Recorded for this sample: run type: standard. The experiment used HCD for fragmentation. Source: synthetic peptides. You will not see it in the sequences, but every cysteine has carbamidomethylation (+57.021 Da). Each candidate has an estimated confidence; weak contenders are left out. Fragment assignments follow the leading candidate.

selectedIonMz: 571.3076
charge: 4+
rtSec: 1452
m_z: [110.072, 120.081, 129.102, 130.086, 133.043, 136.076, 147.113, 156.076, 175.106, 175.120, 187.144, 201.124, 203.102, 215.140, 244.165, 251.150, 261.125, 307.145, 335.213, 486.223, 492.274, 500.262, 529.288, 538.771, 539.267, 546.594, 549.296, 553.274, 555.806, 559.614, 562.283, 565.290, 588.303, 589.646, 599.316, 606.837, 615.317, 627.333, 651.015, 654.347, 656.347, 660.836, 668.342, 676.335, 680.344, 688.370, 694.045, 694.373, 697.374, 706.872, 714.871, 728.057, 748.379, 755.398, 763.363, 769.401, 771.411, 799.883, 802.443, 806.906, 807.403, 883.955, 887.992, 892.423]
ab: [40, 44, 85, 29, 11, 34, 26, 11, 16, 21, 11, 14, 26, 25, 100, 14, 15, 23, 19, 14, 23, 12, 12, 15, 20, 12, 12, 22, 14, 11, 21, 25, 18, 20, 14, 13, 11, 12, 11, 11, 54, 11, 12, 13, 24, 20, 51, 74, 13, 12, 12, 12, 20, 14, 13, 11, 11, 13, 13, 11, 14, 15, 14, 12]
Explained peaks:
  147.113 y1
  307.145 y2
  680.344 y5
  883.955 y14^2
  589.646 y14^3
  627.333 y15^3
  656.347 y16^3
  694.045 y17^3
  203.102 b2
  129.102 y1-H2O
  130.086 y1-NH3
  539.267 y9-H2O^2
  806.906 y13-NH3^2
  175.106 a2
  110.072 Imm-H
  133.043 Imm-C(cam)
  136.076 Imm-Y
  694.373 y17^3 M+1
  807.403 y13-NH3^2 M+1
Match: TTLSLHQRIHTGEKPYICK, 0.90
Mods: only the fixed ones
Calculated mass: 2281.2001 Da
Mass error: +0.5 ppm
Residues the ladder does not order: H6-K14, P15-I17